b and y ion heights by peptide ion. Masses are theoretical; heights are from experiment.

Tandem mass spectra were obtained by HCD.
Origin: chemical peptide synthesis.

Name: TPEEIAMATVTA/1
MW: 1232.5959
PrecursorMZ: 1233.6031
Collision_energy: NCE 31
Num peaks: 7
328.150 25 b3
457.193 100 b4
570.277 53 b5
641.314 84 b6
772.355 45 b7
843.392 49 b8
944.439 25 b9

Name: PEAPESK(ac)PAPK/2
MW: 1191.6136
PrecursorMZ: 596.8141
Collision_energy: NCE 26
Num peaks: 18
227.103 64 b2
244.166 13 y2
298.140 76 b3
315.203 1 y3
395.193 1 b4
412.255 15 y4
448.248 24 y8^2
483.766 29 y9^2
524.235 3 b5
582.361 3 y5
611.267 1 b6
669.393 8 y6
781.373 5 b7
798.436 6 y7
895.488 100 y8
949.463 6 b9
966.525 53 y9
1095.568 13 y10

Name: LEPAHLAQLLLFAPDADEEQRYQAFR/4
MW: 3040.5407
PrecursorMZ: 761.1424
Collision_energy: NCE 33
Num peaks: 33
175.119 42 y1
243.134 27 b2
322.187 5 y2
393.224 7 y3
430.735 12 b8^2
484.757 12 y7^2
487.277 25 b9^2
521.283 5 y4
542.250 15 y13^3
543.819 8 b10^2
548.283 10 b5
549.278 11 y8^2
613.799 42 y9^2
661.367 13 b6
671.313 12 y10^2
684.346 12 y5
706.831 69 y11^2
732.404 13 b7
764.345 16 y12^2
794.401 5 y20^3
812.871 100 y13^2
848.390 41 y14^2
860.462 37 b8
921.924 97 y15^2
968.506 6 y7
973.547 44 b9
978.466 35 y16^2
1035.008 9 y17^2
1086.631 28 b10
1091.550 5 y18^2
1155.579 5 y19^2
1191.098 5 y20^2
1199.715 6 b11

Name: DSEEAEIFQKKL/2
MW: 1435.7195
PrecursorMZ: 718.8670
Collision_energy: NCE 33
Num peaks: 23
132.102 4 y1
203.066 80 b2
260.197 98 y2
332.109 65 b3
388.292 100 y3
388.755 5 y6^2
453.276 4 y7^2
461.151 60 b4
488.795 15 y8^2
516.350 33 y4
532.189 36 b5
553.316 13 y9^2
617.838 15 y10^2
653.320 4 b11^2
661.231 44 b6
661.354 18 y11^2
663.419 89 y5
774.315 11 b7
776.503 47 y6
905.545 47 y7
976.583 65 y8
1105.625 31 y9
1234.668 7 y10

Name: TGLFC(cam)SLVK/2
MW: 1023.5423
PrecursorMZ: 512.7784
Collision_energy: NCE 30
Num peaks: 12
147.113 13 y1
159.076 28 b2
246.181 7 y2
272.160 17 b3
359.265 2 y3
377.202 6 y6^2
433.744 7 y7^2
446.297 9 y4
606.328 42 y5
753.396 100 y6
866.480 25 y7
923.502 26 y8

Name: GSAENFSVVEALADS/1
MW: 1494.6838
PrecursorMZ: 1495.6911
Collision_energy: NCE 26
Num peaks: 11
606.252 22 b6
693.284 14 b7
704.346 19 y7
792.352 64 b8
803.415 9 y8
891.421 74 b9
1020.463 51 b10
1091.500 100 b11
1204.584 84 b12
1275.622 46 b13
1390.649 31 b14

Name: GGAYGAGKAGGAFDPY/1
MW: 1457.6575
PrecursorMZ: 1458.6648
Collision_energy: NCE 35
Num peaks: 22
182.081 2 y1
186.087 18 b3
279.134 35 y2
349.151 21 b4
394.161 8 y3
406.172 20 b5
477.209 25 b6
534.231 18 b7
662.326 30 b8
669.288 2 y6
733.363 100 b9
790.384 26 b10
797.346 3 y8
847.406 13 b11
918.443 17 b12
925.441 8 y9
982.463 13 y10
1053.500 3 y11
1065.511 12 b13
1110.521 6 y12
1180.538 60 b14
1273.585 3 y13

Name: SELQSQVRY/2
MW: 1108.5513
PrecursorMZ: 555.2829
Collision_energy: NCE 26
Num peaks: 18
182.081 3 y1
217.082 80 b2
330.166 23 b3
338.182 23 y2
390.704 5 y6^2
437.251 17 y3
447.246 39 y7^2
458.225 9 b4
464.746 8 b8^2
511.767 1 y8^2
545.257 4 b5
565.309 16 y4
652.341 100 y5
673.315 2 b6
772.384 3 b7
780.400 72 y6
893.484 53 y7
928.485 3 b8

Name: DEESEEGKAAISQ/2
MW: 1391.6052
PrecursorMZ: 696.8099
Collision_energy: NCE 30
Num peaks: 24
147.076 44 y1
234.108 100 y2
245.077 53 b2
347.193 5 y3
374.119 20 b3
418.230 2 y4
461.151 7 b4
488.199 2 b9^2
489.267 3 y5
523.717 2 b10^2
590.194 4 b5
617.362 2 y6
674.383 22 y7
719.237 6 b6
776.258 3 b7
803.426 17 y8
904.353 3 b8
932.468 11 y9
975.390 9 b9
1019.500 20 y10
1046.427 23 b10
1148.543 6 y11
1159.511 14 b11
1246.543 4 b12

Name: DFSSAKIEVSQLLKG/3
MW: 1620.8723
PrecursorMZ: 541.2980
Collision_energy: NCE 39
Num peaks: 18
204.134 100 y2
263.103 42 b2
317.218 34 y3
350.135 6 b3
430.302 17 y4
508.204 3 b5
557.845 10 y10^2
558.361 9 y5
593.364 5 y11^2
636.880 3 y12^2
645.393 25 y6
680.396 12 y13^2
744.461 13 y7
749.383 5 b7
873.504 23 y8
878.425 11 b8
986.588 22 y9
1114.683 4 y10

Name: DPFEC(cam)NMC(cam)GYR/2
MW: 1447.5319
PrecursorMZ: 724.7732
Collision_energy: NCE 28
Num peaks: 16
175.119 21 y1
213.087 29 b2
360.155 30 b3
395.204 19 y3
480.678 6 y7^2
489.198 26 b4
555.234 30 y4
618.733 15 y9^2
649.229 4 b5
667.260 32 y10^2
686.275 17 y5
800.318 35 y6
960.348 100 y7
1054.343 5 b8
1089.391 80 y8
1236.459 47 y9

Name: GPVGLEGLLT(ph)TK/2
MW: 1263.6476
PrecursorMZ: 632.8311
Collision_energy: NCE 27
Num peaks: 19
147.113 11 y1
155.081 59 b2
248.160 15 y2
254.150 37 b3
311.171 19 b4
424.255 28 b5
429.174 11 y3
542.259 7 y4
553.298 25 b6
604.320 27 y11^2
610.320 6 b7
655.343 5 y5
712.364 47 y6
723.404 6 b8
836.488 9 b9
841.407 34 y7
954.491 23 y8
1011.512 100 y9
1110.581 28 y10